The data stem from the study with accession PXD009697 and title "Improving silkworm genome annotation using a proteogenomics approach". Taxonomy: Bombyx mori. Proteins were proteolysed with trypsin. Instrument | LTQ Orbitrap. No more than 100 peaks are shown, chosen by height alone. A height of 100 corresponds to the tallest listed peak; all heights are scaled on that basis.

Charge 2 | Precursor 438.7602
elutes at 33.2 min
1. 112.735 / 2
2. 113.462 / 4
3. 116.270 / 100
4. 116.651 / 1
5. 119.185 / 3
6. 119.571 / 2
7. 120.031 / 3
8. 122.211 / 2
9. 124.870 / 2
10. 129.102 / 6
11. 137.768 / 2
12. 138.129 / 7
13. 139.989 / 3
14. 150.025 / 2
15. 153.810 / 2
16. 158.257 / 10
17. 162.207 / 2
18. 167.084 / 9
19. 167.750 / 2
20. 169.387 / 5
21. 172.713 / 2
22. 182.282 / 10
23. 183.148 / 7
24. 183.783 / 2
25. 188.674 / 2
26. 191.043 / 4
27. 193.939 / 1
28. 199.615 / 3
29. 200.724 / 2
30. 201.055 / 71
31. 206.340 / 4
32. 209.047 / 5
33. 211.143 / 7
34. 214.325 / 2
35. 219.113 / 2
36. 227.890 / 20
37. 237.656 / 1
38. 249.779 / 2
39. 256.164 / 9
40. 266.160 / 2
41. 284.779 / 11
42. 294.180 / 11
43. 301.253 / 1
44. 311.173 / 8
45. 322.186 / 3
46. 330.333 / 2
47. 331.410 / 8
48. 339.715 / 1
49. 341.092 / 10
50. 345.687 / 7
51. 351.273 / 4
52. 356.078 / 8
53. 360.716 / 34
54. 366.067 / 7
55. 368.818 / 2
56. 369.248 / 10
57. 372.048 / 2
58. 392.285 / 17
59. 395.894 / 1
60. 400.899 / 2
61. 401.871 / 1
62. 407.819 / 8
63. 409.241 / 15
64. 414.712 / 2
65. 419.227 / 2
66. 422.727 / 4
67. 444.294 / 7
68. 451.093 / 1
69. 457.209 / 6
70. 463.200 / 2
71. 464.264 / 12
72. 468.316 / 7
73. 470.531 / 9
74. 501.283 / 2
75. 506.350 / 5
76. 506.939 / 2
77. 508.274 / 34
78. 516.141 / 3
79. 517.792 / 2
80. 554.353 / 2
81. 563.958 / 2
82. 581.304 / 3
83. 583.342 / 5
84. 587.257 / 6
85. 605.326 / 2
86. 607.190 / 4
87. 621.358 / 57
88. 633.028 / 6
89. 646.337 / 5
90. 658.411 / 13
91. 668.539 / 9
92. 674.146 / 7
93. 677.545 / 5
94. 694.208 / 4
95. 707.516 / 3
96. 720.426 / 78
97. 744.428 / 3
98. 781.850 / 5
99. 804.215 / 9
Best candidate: GVVIVDFK
Confidence: 90%
Calculated mass: 875.5117 Da
Share of listed intensity explained: 31%
Backbone bonds with an ion: 5 of 7
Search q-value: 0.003
Fragment annotation:
* 294.180 = y2
* 508.274 = y4
* 621.358 = y5
* 720.426 = y6
* 360.716 = y6 2+
* 256.164 = b3
* 369.248 = b4
* 468.316 = b5
* 583.342 = b6
* 129.102 = a2